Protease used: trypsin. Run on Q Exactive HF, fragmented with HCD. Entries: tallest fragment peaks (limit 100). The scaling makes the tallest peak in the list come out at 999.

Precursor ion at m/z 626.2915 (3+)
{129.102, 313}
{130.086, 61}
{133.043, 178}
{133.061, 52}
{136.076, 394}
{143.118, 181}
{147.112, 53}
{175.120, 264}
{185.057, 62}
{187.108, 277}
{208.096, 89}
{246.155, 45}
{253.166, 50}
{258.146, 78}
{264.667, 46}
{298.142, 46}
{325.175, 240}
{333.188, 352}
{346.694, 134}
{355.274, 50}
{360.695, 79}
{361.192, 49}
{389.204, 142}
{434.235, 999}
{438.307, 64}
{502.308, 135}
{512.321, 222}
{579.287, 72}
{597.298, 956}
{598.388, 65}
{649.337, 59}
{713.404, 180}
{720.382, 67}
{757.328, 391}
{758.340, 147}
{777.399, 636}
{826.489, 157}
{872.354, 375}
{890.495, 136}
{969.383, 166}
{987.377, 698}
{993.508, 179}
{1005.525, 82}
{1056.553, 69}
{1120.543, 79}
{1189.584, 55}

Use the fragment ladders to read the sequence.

Precursor m/z 626.2915 at 3+ works out to 1875.853 Da neutral mass.

y series read C-terminus first; origin at water plus a proton (19.018):
y1 175.120: +156.102 = R
y2 246.155: +71.035 = A
y3 333.188: +87.033 = S
y4 434.235: +101.047 = T
y5 597.298: +163.063 = Y
y6 757.328: +160.030 = C(+57.02)
y7 872.354: +115.026 = D
y8 987.377: +115.023 = D
Gap between the last y ion and the whole peptide (MH+): 889.48 = a gap that this step does not resolve

b ladder (N-terminus first), start = proton (1.007):
b(n) 355.274: +354.267 = a gap that this step does not resolve
b(n) 502.308: +147.034 = M(+15.99)
b(n) 649.337: +147.029 = M(+15.99)
b(n) 720.382: +71.045 = A
b(n) 777.399: +57.017 = G
b(n) 890.495: +113.096 = L/I
b(n) 1005.525: +115.030 = D
b(n) 1120.543: +115.018 = D

The steps fix (354.267 Da)M[Oxidation]M[Oxidation]AGLDDC[Carbamidomethyl]YTSAR, where a mass stands for residues that they leave open. Read L as L or I.

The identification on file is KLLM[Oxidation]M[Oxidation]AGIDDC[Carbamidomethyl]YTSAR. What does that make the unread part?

KLL accounts for the 354.267 gap (calc. 354.263).
The whole peptide comes to 1875.853 Da, against 1875.853 measured.

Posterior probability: 99%
Annotation:
  133.043 imm(C(cam))
  136.076 imm(Y)
  175.120 y1
  246.155 y2
  325.175 b5²⁺
  333.188 y3
  355.274 b3
  360.695 b6²⁺
  389.204 b7²⁺
  434.235 y4
  438.307 b4-CH4SO
  502.308 b4
  579.287 y5-H2O
  597.298 y5
  649.337 b5
  713.404 b7-CH4SO
  720.382 b6
  757.328 y6
  777.399 b7
  826.489 b8-CH4SO
  872.354 y7
  890.495 b8
  969.383 y8-H2O
  987.377 y8
  1005.525 b9
  1120.543 b10